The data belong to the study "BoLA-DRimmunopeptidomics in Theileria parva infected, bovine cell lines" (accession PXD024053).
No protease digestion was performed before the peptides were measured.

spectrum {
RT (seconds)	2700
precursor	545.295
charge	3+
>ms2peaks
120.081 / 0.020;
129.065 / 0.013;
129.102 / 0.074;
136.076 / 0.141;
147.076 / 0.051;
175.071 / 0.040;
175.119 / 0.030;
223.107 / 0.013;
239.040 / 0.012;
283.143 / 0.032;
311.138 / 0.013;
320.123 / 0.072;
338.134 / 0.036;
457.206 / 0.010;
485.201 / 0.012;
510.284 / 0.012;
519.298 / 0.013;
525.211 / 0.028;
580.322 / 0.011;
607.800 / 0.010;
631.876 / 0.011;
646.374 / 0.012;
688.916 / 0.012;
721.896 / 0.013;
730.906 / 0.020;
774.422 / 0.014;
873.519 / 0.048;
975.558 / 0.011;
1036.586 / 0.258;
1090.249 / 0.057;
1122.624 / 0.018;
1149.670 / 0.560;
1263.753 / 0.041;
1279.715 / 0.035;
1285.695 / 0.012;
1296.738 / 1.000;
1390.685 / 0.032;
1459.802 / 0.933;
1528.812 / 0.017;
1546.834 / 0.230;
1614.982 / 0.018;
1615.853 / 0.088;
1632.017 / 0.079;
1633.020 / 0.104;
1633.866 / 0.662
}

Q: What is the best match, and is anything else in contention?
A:
  SSYFLYSKLRVDR, 99%

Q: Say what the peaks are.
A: y_1 = 175.119 | y_7 = 873.519 | y_8 = 1036.586 | y_9 = 1149.670 | y_10 = 1296.738 | y_11 = 1459.802 | y_12 = 1546.834 | b_2 = 175.071 | b_3 = 338.134 | b_4 = 485.201 | y_8-NH3²⁺ = 510.284 | y_10-NH3 = 1279.715 | y_11-NH3²⁺ = 721.896 | y_12-H2O = 1528.812 | b_3-H2O = 320.123 | a_2 = 147.076 | a_4 = 457.206 | prec = 1633.866 | internal YF-CO = 283.143 | internal YF = 311.138 | immonium F = 120.081 | immonium Y = 136.076

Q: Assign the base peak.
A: The m/z 1296.738 peak is y_10, meaning the last 10 residues (FLYSKLRVDR), charge 1+.

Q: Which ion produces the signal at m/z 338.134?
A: The peak at m/z 338.134 is the ion b_3, which here means the first 3 residues (SSY), charge 1+.

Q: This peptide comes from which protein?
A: Ig-like domain-containing protein (A0A3Q1M3L6), residues 310 to 322.